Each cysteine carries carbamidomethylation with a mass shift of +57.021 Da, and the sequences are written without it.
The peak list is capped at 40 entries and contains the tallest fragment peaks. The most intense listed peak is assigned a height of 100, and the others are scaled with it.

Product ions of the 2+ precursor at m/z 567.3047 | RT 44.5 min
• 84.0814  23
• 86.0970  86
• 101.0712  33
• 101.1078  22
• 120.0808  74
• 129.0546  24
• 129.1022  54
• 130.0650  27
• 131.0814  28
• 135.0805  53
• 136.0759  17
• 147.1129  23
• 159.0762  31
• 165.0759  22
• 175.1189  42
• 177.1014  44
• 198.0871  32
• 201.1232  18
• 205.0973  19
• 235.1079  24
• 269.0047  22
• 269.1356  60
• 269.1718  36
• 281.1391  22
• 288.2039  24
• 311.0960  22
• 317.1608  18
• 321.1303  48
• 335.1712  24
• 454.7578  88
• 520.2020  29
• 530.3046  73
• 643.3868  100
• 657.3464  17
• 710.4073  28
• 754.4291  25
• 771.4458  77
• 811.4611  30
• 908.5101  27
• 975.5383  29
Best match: GTGFQLNQLR [0.99]
Mods: none; Chemical formula: C49H80N16O15; Precursor error: -3.6 ppm; Bonds covered: 6 of 9; Protein: Inhibitor of carbonic anhydrase (Inhca, Q9DBD0); Protein positions: 123-132; Order not fixed by the main ion series: G1-T2, G3-F4, N7-Q8
Peak assignments: 175.12 -> y1; 288.20 -> y2; 530.30 -> y4; 643.39 -> y5; 771.45 -> y6; 975.54 -> y8; 159.08 -> b2; 198.09 -> b3-H2O; 131.08 -> a2; 177.10 -> internal GF-CO; 205.10 -> internal GF; 86.10 -> immonium L/I; 101.07 -> immonium Q; 120.08 -> immonium F

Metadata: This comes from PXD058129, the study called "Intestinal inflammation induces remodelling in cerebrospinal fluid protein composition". Sample: Mus musculus. Conditions of this sample: material: cerebrospinal fluid; extract: ENRICH-iST bead enrichment. Proteins were proteolysed with trypsin. The measurements were made on Q Exactive.